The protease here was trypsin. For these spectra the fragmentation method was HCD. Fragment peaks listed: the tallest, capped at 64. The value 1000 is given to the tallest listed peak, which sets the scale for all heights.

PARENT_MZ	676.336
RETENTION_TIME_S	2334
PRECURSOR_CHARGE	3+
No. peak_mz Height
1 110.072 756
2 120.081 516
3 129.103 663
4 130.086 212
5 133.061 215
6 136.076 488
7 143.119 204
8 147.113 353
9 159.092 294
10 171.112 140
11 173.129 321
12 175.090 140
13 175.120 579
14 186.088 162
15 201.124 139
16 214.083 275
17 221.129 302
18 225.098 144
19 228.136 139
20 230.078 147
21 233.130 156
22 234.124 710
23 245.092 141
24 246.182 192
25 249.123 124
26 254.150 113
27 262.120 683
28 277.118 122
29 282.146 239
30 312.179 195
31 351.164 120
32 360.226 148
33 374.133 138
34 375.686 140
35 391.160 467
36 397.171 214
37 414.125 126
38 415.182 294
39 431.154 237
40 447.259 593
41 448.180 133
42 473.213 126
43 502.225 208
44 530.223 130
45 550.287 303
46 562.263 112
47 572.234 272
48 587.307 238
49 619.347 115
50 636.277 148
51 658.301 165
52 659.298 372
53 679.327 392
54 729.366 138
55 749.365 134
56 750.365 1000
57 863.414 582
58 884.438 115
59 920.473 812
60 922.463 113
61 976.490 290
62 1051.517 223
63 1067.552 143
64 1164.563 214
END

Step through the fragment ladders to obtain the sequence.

The precursor at m/z 676.336 with charge 3+ has a neutral mass of 2025.986 Da.

y series, read from the C-terminus, starting from water plus a proton (19.018):
y1 175.120: +156.102 = R
y2 312.179: +137.059 = H
y4 550.287: +238.108 = a gap (could be H + T, in either order)
y5 679.327: +129.040 = E
y6 750.365: +71.038 = A
y8 920.473: +170.108 = a gap (could be A + V, or G + L/I, in either order)
y9 1051.517: +131.044 = M
The last y ion falls 975.48 short of MH+, which corresponds to an unassigned stretch

The b-ion series, read from the N-terminus, with a start of 1.007 (one proton):
b2 249.123: +248.116 = a gap (could be F + T, in either order)
b4 473.213: +224.090 = a gap (could be H + S, in either order)
b5 636.277: +163.064 = Y
b6 749.365: +113.088 = L/I
b7 863.414: +114.049 = N
b8 976.490: +113.076 = L/I
b10 1164.563: +188.073 = a gap (could be G + M, or S + T, in either order)

Given the precursor mass, the b ion at 1164.563 and the y ion at 920.473 break bonds that are 57.04 apart: G
Given the precursor mass, the b ion at 1164.563 and the y ion at 750.365 break bonds that are 113.07 apart: L/I

From these steps alone: [248.116 Da][224.090 Da]YLNLMGLAE[238.108 Da]HR. L stands for leucine or isoleucine, which have the same mass.

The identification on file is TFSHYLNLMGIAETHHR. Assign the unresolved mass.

TF weighs 248.116, for the gap of 248.116.
SH weighs 224.091, for the gap of 224.090.
TH weighs 238.107, for the gap of 238.108.
Peptide mass: 2025.984 Da (calculated).

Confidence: 99%
Peak annotations: 110.072 [H immonium]; 120.081 [F immonium]; 136.076 [Y immonium]; 143.119 [GI-CO internal]; 171.112 [GI internal]; 175.120 [y1]; 221.129 [a2]; 225.098 [SH internal]; 228.136 [LN internal]; 249.123 [b2]; 312.179 [y2]; 375.686 [y6²⁺]; 473.213 [b4]; 550.287 [y4]; 636.277 [b5]; 679.327 [y5]; 749.365 [b6]; 750.365 [y6]; 863.414 [b7]; 920.473 [y8]; 976.490 [b8]; 1051.517 [y9]; 1164.563 [b10]